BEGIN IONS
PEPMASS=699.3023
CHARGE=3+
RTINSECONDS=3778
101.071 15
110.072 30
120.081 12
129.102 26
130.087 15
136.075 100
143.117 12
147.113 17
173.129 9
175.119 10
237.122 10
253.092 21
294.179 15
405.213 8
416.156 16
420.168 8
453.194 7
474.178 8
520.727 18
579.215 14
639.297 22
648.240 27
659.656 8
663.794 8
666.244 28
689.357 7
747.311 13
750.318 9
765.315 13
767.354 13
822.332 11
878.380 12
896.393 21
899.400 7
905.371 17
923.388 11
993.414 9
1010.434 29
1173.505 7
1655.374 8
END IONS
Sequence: HDYYSVGTYNEQTDEFK
Estimated confidence: secure
PTMs: none | Mass error: +2.1 ppm | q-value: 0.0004 | Residues whose order the peaks leave open: H1-D2, T13-E15
Peak assignments: 101.071 Imm-Q, 110.072 Imm-H, 120.081 Imm-F, 129.102 y1-H2O, 130.087 y1-NH3, 136.075 Imm-Y, 147.113 y1, 253.092 b2, 294.179 y2, 405.213 y3-H2O, 416.156 b3, 453.194 b8-H2O²⁺, 474.178 int EQTD, 579.215 b4, 639.297 y5, 648.240 b5-H2O, 666.244 b5, 747.311 b6-H2O, 750.318 y6-NH3, 765.315 b6, 767.354 y6, 822.332 b7, 878.380 y7-H2O, 896.393 y7, 905.371 b8-H2O, 923.388 b8, 993.414 y8-NH3, 1010.434 y8, 1173.505 y9

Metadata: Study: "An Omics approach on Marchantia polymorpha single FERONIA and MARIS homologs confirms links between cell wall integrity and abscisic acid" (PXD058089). Species: Marchantia polymorpha. Recorded for this sample: run type: fraction series; material: thallus with rhizoids; pooled conditions: Tak-1, Tak-2, Mpfer-1, Mpmri-1; extract: strong cation exchange fractionation; fraction: SCX fraction 7. Enzymatic digestion was performed using trypsin. The mass spectrometer used was Q Exactive Plus, with HCD as the fragmentation method.